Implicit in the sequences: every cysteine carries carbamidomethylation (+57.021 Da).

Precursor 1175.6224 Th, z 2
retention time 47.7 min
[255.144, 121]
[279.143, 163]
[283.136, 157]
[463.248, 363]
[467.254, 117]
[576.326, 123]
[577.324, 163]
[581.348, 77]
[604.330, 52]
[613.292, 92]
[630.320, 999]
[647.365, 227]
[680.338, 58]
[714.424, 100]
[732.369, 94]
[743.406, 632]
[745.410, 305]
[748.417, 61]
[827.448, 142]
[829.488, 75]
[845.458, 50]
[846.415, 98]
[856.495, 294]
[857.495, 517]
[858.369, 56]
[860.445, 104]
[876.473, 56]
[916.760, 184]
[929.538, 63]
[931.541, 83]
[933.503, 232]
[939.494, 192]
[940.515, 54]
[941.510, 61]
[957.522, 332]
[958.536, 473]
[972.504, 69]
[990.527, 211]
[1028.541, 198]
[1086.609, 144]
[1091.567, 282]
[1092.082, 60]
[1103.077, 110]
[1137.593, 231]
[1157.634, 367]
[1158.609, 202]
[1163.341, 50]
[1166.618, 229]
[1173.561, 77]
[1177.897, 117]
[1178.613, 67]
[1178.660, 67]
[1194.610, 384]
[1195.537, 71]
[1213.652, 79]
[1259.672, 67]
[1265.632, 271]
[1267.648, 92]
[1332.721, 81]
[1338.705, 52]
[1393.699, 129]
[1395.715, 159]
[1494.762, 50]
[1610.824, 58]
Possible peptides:
1. APQGLYILTGAAGFGGQTAISTGAK (prob. 99%)
Mods: none | Formula: C105H168N28O33 | Precursor error: -1.1 ppm | Share of listed intensity explained: 54% | Bond coverage: 16 of 24 | From protein: Head-to-tail connector protein (17, Q9B0A4) | Residues: 102-126 | Protein's organism: Mycobacterium phage | Neutral mass: 2349.230 Da | Residues the ladder does not order: A1-P2, Q3-L5, G10-A11, S21-K25
Peak identities: y5 463.25, y6 576.33, y7 647.37, y8 748.42, y9 876.47, y10 933.50, y11 990.53, y12 1137.59, y13 1194.61, y14 1265.63, y16 1393.70, y17 1494.76, y23^2 1091.57, b5 467.25, b6 630.32, b7 743.41, b8 856.50, b9 957.52, b13 1213.65, y11-H2O 972.50, b3-H2O 279.14, b6-NH3 613.29, b9-NH3 940.52, a9 929.54, precursor-H2O^2 1166.62, internal-PQG 283.14, b9-NH3+i 941.51

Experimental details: Sample origin: Mycobacterium phage Bxb1. Peptides were generated by digestion with trypsin. The data come from timsTOF Pro 2.